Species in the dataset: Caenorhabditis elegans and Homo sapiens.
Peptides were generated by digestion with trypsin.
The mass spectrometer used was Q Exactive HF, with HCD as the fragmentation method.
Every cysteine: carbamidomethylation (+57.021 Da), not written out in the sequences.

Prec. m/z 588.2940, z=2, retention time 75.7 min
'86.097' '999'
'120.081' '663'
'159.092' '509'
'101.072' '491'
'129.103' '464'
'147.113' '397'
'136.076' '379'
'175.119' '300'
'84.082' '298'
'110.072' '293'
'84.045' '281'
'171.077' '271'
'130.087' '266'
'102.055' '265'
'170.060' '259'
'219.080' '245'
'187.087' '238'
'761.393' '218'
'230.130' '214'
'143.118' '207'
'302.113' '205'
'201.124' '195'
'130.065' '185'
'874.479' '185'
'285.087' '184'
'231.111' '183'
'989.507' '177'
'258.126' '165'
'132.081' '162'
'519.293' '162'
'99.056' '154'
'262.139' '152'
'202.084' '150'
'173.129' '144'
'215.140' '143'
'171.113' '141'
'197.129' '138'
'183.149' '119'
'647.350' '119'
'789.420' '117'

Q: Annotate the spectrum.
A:
- 175.119: y1
- 519.293: y5
- 647.350: y6
- 761.393: y7
- 874.479: y8
- 989.507: y9
- 302.113: b2
- 84.045: immonium Q-NH3
- 86.097: immonium L/I
- 101.072: immonium Q
- 159.092: immonium W

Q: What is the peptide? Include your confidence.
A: WDLNQGVSTR (99%)